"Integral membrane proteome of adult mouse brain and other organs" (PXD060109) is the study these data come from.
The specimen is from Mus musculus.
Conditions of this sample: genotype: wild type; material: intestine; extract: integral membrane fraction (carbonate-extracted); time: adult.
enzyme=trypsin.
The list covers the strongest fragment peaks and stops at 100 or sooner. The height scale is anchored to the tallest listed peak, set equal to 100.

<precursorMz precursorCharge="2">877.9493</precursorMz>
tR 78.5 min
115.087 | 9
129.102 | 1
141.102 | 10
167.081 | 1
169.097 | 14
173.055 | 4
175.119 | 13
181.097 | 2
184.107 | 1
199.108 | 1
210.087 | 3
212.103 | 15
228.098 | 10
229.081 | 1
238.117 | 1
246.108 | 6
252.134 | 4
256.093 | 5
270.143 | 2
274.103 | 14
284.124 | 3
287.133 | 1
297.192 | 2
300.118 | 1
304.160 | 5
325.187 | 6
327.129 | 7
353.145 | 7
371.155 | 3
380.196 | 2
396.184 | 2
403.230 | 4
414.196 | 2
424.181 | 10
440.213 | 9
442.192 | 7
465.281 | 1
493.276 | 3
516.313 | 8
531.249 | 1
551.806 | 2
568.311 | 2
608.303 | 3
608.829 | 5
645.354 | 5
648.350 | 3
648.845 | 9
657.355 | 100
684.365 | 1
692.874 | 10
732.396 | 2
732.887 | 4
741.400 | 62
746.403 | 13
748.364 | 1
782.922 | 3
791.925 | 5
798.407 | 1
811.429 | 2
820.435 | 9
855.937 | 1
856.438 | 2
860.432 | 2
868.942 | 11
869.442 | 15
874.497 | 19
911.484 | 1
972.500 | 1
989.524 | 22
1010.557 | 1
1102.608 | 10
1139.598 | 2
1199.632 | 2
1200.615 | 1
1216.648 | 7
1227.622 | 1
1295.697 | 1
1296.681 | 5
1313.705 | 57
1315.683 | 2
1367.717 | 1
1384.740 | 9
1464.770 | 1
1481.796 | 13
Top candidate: DGTPAPNIDKTELVER
Confidence in the match: firm, 99%
Mods: none
Calculated monoisotopic mass: 1753.8846 Da
Protein match: Aminopeptidase N (Anpep, P97449)
Position in protein: 143-158
Species: Mus musculus
Measured neutral mass: 1753.884 Da
Identified fragments:
  175.119 y1
  304.160 y2
  403.230 y3
  516.313 y4
  645.354 y5
  746.403 y6
  874.497 y7
  989.524 y8
  1102.608 y9
  551.806 y9 2+
  1216.648 y10
  608.829 y10 2+
  1313.705 y11
  657.355 y11 2+
  1384.740 y12
  692.874 y12 2+
  1481.796 y13
  741.400 y13 2+
  791.925 y14 2+
  820.435 y15 2+
  173.055 b2
  274.103 b3
  371.155 b4
  442.192 b5
  287.133 y2-NH3
  972.500 y8-NH3
  1199.632 y10-NH3
  1295.697 y11-H2O
  1296.681 y11-NH3
  648.350 y11-H2O 2+
  648.845 y11-NH3 2+
  1367.717 y12-NH3
  684.365 y12-NH3 2+
  1464.770 y13-NH3
  732.396 y13-H2O 2+
  732.887 y13-NH3 2+
  782.922 y14-H2O 2+
  811.429 y15-H2O 2+
  256.093 b3-H2O
  353.145 b4-H2O
  424.181 b5-H2O
  748.364 b8-H2O
  246.108 a3
  414.196 a5
  868.942 parent-H2O 2+
  869.442 parent-NH3 2+
  141.102 internal-PA-CO
  169.097 internal-PA
  181.097 internal-TP-H2O
  184.107 internal-PN-CO
  199.108 internal-TP
  212.103 internal-PN
  252.134 internal-TPA-H2O
  270.143 internal-TPA
  325.187 internal-PNI
  440.213 internal-PNID
  493.276 internal-PAPNI
  568.311 internal-PNIDK
  608.303 internal-PAPNID